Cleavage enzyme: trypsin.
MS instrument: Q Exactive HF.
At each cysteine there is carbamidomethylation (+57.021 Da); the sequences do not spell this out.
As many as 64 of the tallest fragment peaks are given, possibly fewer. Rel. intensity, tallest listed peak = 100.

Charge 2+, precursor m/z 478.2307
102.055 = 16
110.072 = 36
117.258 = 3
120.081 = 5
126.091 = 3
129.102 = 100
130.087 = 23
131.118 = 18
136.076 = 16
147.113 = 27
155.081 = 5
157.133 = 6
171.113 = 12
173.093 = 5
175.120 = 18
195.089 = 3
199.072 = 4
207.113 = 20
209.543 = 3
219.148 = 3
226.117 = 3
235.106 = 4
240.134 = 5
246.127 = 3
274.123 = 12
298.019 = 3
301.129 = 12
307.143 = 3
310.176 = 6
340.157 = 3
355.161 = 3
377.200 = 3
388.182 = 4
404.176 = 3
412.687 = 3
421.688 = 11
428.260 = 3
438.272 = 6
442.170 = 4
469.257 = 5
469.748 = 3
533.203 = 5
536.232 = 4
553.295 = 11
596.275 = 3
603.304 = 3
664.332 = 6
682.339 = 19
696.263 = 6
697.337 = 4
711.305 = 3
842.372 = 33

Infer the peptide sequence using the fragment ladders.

The precursor has m/z 478.2307 and charge 2+, which gives a neutral mass of 954.447 Da.

y series, read from the C-terminus, starting from water plus a proton (19.018):
y1 147.113: +128.095 = K
y2 310.176: +163.063 = Y
y3 438.272: +128.096 = K
y4 553.295: +115.023 = D
y5 682.339: +129.044 = E
y6 842.372: +160.033 = C(+57.02)
Remainder from the last y ion to MH+: 113.08 = L/I

Peptide: LCEDKYK | calculated mass: 954.448 Da. Telling L from I takes more than these masses.

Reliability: 99%
Peak annotations: {"102.055": "Imm-E", "129.102": "y(1)-H2O", "130.087": "y(1)-NH3", "136.076": "Imm-Y", "147.113": "y(1)", "246.127": "a(2)", "274.123": "b(2)", "310.176": "y(2)", "412.687": "y(6)-H2O(2+)", "421.688": "y(6)(2+)", "438.272": "y(3)", "533.203": "internal CEDK", "536.232": "internal EDKY", "553.295": "y(4)", "664.332": "y(5)-H2O", "682.339": "y(5)", "842.372": "y(6)"}